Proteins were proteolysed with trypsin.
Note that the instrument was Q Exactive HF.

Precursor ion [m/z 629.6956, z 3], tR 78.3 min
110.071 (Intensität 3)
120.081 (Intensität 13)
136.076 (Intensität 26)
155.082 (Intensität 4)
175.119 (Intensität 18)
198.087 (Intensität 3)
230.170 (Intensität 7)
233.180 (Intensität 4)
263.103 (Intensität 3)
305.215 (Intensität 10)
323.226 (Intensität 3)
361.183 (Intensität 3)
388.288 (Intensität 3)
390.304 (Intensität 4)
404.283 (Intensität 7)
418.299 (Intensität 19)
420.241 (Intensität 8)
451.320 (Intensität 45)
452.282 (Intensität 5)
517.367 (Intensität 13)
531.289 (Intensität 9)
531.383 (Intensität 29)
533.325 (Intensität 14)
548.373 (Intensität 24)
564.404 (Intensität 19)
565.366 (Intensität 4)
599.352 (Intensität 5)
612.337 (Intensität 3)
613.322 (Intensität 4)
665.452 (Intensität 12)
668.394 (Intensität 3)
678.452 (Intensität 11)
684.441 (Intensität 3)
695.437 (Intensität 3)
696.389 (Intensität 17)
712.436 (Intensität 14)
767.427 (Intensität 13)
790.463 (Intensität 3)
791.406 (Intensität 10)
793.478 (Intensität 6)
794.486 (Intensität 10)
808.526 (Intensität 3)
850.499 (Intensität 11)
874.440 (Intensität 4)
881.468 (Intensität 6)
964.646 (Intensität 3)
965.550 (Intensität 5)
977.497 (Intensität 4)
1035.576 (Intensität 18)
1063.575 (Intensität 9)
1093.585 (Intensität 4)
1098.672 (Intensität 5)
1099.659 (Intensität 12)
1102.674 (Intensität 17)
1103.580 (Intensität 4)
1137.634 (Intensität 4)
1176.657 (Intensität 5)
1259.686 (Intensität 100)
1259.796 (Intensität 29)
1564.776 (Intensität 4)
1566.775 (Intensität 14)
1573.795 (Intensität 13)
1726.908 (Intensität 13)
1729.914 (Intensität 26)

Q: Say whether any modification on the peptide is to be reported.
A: Yes, a TMTpro tag on the N-terminus and a TMTpro tag on K11.

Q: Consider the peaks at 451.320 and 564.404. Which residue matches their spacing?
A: Gap of 113.084 observed, consistent with residue mass 113.084 for leucine or isoleucine (L/I).

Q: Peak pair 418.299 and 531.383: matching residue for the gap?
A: The gap amounts to 113.084; the matching residue is leucine or isoleucine (L/I) at residue mass 113.084.

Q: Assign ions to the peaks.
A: y1 at 451.32, b2 at 531.38, y2 at 564.40, b1 at 418.30, Imm-F at 120.08, y3 at 665.45, b5 at 850.50, b3 at 678.45, cleaved tag at 305.22, b4 at 793.48, b7 at 1093.59, a1 at 390.30

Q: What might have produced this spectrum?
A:
* [+304.2071]-LIFDGNEETLK[+304.2071] | 99%

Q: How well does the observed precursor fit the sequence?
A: Since the calculated m/z is 629.6955, the error works out to +0.2 ppm.